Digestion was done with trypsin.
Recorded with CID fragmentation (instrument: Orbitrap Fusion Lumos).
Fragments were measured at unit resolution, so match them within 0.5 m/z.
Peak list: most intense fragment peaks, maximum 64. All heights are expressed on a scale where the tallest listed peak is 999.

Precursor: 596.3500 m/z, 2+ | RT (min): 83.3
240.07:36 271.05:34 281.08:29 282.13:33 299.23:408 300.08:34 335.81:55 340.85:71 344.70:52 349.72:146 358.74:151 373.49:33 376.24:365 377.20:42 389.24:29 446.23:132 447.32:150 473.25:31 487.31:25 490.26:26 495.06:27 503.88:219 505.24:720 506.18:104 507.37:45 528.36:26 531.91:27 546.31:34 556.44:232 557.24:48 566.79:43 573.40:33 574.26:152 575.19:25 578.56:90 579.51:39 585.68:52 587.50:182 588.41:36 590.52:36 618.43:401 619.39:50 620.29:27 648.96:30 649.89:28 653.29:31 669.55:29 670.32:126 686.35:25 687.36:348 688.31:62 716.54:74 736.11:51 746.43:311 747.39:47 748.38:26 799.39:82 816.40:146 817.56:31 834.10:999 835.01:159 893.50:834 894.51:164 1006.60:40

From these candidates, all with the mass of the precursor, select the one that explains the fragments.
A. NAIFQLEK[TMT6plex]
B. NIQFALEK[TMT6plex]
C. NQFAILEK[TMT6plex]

Option A. Matched b and y ions by option: 14 for A, 6 for B and 6 for C.

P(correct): 99%
Annotation:
ion	m/z
y(1)	376.24
y(2)	505.24
y(3)	618.43
y(4)	746.43
y(5)	893.50
y(5)^2+	447.32
y(6)	1006.60
y(6)^2+	503.88
b(3)	299.23
b(4)	446.23
b(5)	574.26
b(6)	687.36
b(7)	816.40
y(2)-H2O	487.31
b(3)-H2O	281.08
b(3)-NH3	282.13
b(6)-NH3	670.32
b(7)-NH3	799.39
a(5)	546.31
p-H2O^2+	587.50
y(1) M+1	377.20
y(2) M+1	506.18
b(5) M+1	575.19
y(3) M+1	619.39
b(6) M+1	688.31
y(4) M+1	747.39
b(7) M+1	817.56
y(5) M+1	894.51